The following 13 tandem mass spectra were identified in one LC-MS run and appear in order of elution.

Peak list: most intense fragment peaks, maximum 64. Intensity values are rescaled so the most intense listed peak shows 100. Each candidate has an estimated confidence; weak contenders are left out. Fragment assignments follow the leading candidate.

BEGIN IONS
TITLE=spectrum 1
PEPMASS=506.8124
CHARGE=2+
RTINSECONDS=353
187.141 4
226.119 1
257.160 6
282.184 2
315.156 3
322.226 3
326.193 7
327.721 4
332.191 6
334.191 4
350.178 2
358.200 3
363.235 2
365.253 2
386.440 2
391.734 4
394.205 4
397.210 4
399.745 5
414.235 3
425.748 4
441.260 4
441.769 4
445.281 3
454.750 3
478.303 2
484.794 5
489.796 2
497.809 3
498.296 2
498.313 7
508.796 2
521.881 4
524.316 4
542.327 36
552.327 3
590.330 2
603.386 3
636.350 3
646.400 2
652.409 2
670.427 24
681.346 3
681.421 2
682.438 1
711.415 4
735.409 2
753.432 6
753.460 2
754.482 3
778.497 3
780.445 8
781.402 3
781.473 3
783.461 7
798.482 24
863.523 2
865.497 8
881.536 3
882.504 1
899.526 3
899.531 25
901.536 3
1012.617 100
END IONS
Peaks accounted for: [(187.14, "a2"), (332.19, "y3"), (399.75, "y7(2+)"), (441.26, "y8-H2O(2+)"), (445.28, "y4"), (497.81, "precursor-H2O(2+)"), (498.30, "precursor-NH3(2+)"), (542.33, "y5"), (670.43, "y6"), (681.42, "b6"), (798.48, "y7"), (881.54, "y8-H2O"), (882.50, "y8-NH3"), (899.53, "y8"), (1012.62, "precursor")]
Ranking:
* LTQKPIANK (99%)
Mass error: +2.5 ppm
Intensity explained: 59%
Order taken from the database: A7-K9

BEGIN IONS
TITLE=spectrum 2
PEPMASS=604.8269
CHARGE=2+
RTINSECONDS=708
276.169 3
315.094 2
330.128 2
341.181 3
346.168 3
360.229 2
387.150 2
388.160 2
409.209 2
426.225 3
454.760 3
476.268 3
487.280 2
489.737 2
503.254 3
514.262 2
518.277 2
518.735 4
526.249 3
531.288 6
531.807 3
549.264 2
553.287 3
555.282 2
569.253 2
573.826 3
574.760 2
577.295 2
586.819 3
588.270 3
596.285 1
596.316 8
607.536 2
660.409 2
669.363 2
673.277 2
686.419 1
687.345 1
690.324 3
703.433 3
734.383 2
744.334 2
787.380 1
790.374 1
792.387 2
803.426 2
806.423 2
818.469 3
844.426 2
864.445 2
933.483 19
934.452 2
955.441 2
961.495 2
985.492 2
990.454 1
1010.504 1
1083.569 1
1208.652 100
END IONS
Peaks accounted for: [(276.17, "b2"), (330.13, "DDV internal"), (476.27, "y4"), (531.29, "y9(2+)"), (588.27, "b5-NH3"), (596.32, "precursor-NH3(2+)"), (703.43, "y6"), (818.47, "y7"), (844.43, "b7-H2O"), (933.48, "y8"), (961.50, "b8"), (1208.65, "precursor")]
Ranking:
* FKDDVKEVTK (99%)
Mass error: -4.6 ppm
Intensity explained: 60%
Order taken from the database: V5-K6, E7-V8, T9-K10

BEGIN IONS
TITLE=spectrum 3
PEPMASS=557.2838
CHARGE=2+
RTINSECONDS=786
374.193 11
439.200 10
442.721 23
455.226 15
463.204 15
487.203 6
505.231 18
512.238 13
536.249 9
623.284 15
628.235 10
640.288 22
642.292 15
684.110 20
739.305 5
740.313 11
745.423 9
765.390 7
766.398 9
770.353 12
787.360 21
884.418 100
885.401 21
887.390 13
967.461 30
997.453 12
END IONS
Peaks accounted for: [(374.19, "b6-H2O(2+)"), (439.20, "FQY internal"), (512.24, "y4"), (536.25, "PFQY internal"), (623.28, "PFQYS internal"), (640.29, "y5"), (765.39, "b6"), (787.36, "y6"), (884.42, "y7"), (967.46, "b8")]
Ranking:
* TKPFQYSDK (99%)
Mass error: +2.5 ppm
Intensity explained: 53%
Order taken from the database: T1-K2, S7-D8

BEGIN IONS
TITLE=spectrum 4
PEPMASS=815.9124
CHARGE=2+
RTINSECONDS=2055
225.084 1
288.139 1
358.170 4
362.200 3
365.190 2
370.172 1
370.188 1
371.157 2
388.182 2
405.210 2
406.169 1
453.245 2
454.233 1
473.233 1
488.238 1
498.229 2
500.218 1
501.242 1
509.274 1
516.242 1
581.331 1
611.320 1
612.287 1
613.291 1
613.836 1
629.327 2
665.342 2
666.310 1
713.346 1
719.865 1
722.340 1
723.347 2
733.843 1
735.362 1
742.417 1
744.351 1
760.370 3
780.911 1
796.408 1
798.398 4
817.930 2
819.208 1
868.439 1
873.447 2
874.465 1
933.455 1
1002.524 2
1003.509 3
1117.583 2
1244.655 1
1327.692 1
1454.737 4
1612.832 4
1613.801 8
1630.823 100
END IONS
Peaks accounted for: [(362.20, "y3"), (370.17, "b4-H2O"), (371.16, "b4-NH3"), (388.18, "b4"), (498.23, "b5-H2O"), (509.27, "y4"), (516.24, "b5"), (611.32, "b6-H2O"), (612.29, "b6-NH3"), (629.33, "b6"), (733.84, "b13-H2O(2+)"), (760.37, "y6"), (873.45, "y7"), (1454.74, "y12-H2O"), (1630.82, "precursor")]
Ranking:
* GTQTQIELNHFSQK (90%)
Mass error: -0.5 ppm
Intensity explained: 65%
Order taken from the database: G1-T4, N9-H10, S12-K14

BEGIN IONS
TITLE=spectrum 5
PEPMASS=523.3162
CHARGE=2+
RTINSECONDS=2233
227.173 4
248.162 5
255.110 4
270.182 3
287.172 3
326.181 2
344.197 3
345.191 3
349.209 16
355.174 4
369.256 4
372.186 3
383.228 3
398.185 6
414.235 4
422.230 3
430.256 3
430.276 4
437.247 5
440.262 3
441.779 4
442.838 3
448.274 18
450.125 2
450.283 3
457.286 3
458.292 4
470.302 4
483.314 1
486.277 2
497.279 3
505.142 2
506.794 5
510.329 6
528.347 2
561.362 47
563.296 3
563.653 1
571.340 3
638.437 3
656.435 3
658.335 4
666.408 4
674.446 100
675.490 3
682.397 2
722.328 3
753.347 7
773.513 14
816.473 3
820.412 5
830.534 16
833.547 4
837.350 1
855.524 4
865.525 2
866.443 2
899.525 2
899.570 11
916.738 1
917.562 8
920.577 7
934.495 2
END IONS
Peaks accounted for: [(248.16, "y2"), (255.11, "b4-H2O"), (270.18, "GVI internal"), (349.21, "y3"), (372.19, "b5"), (448.27, "y4"), (450.28, "y9-H2O(2+)"), (561.36, "y5"), (656.44, "y6-H2O"), (674.45, "y6"), (773.51, "y7"), (830.53, "y8"), (899.53, "b10"), (899.57, "y9-H2O"), (917.56, "y9")]
Ranking:
* GASGVIIVTTK (99%)
Mass error: -0.1 ppm
Intensity explained: 61%
Order taken from the database: G1-A2

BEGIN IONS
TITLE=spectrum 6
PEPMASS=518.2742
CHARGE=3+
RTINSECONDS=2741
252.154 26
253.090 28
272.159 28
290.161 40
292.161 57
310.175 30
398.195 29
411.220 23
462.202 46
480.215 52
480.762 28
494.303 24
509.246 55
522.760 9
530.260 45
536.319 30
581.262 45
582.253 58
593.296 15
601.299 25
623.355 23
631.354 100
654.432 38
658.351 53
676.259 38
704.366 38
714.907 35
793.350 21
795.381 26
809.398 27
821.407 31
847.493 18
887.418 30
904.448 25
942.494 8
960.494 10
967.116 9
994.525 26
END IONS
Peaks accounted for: [(310.18, "y2"), (462.20, "b4-H2O"), (480.22, "b4"), (480.76, "y8(2+)"), (494.30, "y4"), (530.26, "b9(2+)"), (593.30, "b5"), (631.35, "y5"), (904.45, "b8-H2O"), (942.49, "y8-H2O")]
Ranking:
* HIDNIDTLHAIYK (90%)
Mass error: -2.4 ppm
Intensity explained: 30%
Order taken from the database: H1-N4, D6-L8, A10-I11, Y12-K13

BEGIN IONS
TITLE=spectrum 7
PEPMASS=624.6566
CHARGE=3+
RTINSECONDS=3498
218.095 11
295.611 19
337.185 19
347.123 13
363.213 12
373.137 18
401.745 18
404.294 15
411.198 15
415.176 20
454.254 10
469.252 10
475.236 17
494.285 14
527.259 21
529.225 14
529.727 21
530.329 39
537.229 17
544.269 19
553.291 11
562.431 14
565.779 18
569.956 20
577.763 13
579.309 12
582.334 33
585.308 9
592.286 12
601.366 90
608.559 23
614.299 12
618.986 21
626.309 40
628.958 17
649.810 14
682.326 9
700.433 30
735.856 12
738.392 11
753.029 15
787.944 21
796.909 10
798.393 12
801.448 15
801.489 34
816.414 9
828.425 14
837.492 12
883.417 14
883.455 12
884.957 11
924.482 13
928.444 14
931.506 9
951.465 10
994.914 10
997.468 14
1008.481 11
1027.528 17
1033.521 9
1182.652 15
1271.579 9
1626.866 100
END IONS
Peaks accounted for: [(218.10, "a2"), (373.14, "QDE internal"), (530.33, "y4"), (577.76, "b10-H2O(2+)"), (601.37, "y5"), (682.33, "b6-NH3"), (700.43, "y6"), (801.49, "y7"), (1626.87, "y14")]
Ranking:
* NMPKEVQDETVAEIIR (90%)
Mass error: +1.1 ppm
Intensity explained: 29%
Order taken from the database: N1-M2, P3-E9, E13-R16

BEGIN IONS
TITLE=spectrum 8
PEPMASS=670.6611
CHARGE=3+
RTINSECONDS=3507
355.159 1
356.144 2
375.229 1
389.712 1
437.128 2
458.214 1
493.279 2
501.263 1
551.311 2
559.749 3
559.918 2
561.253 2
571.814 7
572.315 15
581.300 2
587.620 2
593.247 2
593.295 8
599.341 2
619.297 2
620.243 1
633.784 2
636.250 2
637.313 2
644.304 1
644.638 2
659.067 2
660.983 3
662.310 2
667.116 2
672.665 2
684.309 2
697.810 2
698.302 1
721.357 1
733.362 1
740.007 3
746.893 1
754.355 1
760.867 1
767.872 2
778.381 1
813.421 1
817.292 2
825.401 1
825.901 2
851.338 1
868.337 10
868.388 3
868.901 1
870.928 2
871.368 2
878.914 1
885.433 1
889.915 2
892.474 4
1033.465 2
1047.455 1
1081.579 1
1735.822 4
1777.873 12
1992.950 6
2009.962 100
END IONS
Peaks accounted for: [(458.21, "b4-H2O"), (559.75, "b9(2+)"), (571.81, "y9(2+)"), (593.30, "y14(3+)"), (599.34, "y5-NH3"), (697.81, "b11(2+)"), (754.36, "b12(2+)"), (767.87, "y12(2+)"), (825.40, "y13(2+)"), (825.90, "y13(2+) 13C"), (851.34, "b7-NH3"), (868.34, "b7"), (868.39, "b14(2+)"), (892.47, "y7"), (1735.82, "b14"), (1777.87, "y14"), (2009.96, "precursor")]
Ranking:
* TMKDYNDIHFELIDQK (99%)
Mass error: +2.5 ppm
Intensity explained: 64%
Order taken from the database: T1-M2, Y5-D7, I8-H9, F10-E11, I13-D14, Q15-K16

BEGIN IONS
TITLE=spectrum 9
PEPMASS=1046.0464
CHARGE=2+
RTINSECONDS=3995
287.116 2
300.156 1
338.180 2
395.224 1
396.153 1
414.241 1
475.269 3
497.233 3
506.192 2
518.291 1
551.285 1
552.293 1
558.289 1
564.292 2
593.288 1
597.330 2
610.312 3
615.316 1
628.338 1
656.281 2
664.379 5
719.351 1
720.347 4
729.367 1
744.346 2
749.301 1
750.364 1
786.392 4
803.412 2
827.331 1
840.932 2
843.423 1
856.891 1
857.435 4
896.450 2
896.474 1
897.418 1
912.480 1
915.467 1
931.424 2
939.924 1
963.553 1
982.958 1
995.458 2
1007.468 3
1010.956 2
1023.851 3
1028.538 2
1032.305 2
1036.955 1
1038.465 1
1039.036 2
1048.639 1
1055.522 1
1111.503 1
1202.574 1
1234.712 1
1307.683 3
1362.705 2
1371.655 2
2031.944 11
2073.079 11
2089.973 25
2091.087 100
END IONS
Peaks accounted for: [(300.16, "b3"), (338.18, "y2"), (395.22, "b4-H2O"), (551.29, "y5"), (552.29, "y12-NH3(2+)"), (610.31, "b6-H2O"), (628.34, "b6"), (664.38, "y6"), (729.37, "b7"), (786.39, "b8"), (857.44, "b9"), (896.45, "b10-H2O"), (896.47, "y20(2+)"), (897.42, "b10-NH3"), (1362.71, "y16"), (2091.09, "precursor")]
Ranking:
* EGIISQTGAGGTGAAGVIAAAYR (90%)
Mass error: +1.3 ppm
Intensity explained: 52%
Order taken from the database: E1-I3, I4-Q6, G10-V17, Y22-R23

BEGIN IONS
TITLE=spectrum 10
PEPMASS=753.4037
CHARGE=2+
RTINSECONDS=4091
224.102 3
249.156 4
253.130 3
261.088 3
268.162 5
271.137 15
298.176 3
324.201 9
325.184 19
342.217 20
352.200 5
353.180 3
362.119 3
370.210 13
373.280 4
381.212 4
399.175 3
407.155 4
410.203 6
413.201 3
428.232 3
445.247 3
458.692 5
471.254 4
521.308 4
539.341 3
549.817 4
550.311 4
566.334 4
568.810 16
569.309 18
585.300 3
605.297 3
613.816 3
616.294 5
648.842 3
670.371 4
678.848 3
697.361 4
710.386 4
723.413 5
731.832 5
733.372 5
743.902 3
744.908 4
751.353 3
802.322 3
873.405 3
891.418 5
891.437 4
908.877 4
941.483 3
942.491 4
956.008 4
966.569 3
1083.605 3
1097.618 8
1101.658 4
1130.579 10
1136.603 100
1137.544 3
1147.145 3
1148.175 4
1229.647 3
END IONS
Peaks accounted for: [(253.13, "b3-H2O"), (271.14, "b3"), (298.18, "PVT internal"), (342.22, "a4"), (352.20, "b4-H2O"), (353.18, "b4-NH3"), (370.21, "b4"), (566.33, "b6"), (568.81, "y10(2+)"), (569.31, "y10(2+) 13C"), (710.39, "y6"), (1136.60, "y10")]
Ranking:
* VNGVPVTEMGYLVK (90%)
Mass error: -2.1 ppm
Intensity explained: 48%
Order taken from the database: V1-G3, P5-V6, T7-E8, M9-K14

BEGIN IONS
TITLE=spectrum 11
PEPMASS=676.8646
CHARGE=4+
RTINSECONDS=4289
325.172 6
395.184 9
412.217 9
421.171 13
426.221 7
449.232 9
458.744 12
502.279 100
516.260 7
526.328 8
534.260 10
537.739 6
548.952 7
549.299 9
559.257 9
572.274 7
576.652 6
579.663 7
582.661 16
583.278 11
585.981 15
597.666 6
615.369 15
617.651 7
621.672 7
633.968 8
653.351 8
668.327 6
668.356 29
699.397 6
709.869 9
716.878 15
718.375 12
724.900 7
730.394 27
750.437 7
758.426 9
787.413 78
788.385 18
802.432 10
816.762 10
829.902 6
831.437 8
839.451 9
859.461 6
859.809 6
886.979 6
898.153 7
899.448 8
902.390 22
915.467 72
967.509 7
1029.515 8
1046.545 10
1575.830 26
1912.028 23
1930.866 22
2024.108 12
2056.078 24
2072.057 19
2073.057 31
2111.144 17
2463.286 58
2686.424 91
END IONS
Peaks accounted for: [(412.22, "b4-H2O"), (449.23, "y8-H2O(2+)"), (502.28, "y4"), (615.37, "y5"), (730.39, "y6"), (787.41, "y7"), (859.46, "y23(3+)"), (886.98, "b16-NH3(2+)"), (915.47, "y8"), (1912.03, "y17"), (2072.06, "b19-H2O"), (2073.06, "b19-NH3"), (2463.29, "y22")]
Ranking:
* QITSYSIDKDGKLNLIQGDIPVMR (90%)
Mass error: +1.0 ppm
Intensity explained: 42%
Order taken from the database: T3-I7, D8-I16, P21-R24

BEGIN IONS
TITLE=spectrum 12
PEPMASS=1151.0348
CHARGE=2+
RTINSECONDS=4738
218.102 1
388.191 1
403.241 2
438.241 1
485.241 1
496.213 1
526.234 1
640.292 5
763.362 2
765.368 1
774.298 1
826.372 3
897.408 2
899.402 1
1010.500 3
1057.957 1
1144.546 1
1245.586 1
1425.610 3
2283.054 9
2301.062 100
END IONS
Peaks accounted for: [(388.19, "b4"), (526.23, "y4"), (640.29, "y5"), (763.36, "b7"), (826.37, "y6"), (897.41, "y7"), (1010.50, "y8"), (1144.55, "b11-H2O"), (1425.61, "y12"), (2301.06, "precursor")]
Ranking:
* QSATLFDLGNDEIAWNMGYR (90%)
Mass error: +0.8 ppm
Intensity explained: 85%
Order taken from the database: Q1-T4, L5-D7, G9-E12, M17-R20

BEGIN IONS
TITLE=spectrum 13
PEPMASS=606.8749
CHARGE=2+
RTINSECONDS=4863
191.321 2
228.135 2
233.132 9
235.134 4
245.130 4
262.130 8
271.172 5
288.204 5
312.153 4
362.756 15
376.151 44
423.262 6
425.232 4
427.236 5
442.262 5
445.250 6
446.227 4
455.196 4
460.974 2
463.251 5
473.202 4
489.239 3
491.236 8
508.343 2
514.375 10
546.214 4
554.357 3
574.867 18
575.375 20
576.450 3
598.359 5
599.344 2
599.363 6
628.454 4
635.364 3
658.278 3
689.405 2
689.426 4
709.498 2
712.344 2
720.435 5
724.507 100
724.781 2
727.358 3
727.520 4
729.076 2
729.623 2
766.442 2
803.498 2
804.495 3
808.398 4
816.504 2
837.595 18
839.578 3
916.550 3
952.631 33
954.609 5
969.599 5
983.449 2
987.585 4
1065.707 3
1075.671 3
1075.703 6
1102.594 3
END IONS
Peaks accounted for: [(233.13, "a2"), (271.17, "y2-NH3"), (288.20, "y2"), (362.76, "y6(2+)"), (376.15, "b3"), (489.24, "b4"), (514.38, "y4"), (598.36, "precursor-NH3(2+)"), (724.51, "y6"), (837.60, "y7"), (952.63, "y8"), (1065.71, "y9")]
Ranking:
* M[Oxidation]LDLPILILR (99%)
Mass error: +3.4 ppm
Intensity explained: 53%
Order taken from the database: P5-I6, L9-R10

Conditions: The sample originates from Flavobacterium johnsoniae. Digestion protease: trypsin. For these measurements the instrument was timsTOF Pro.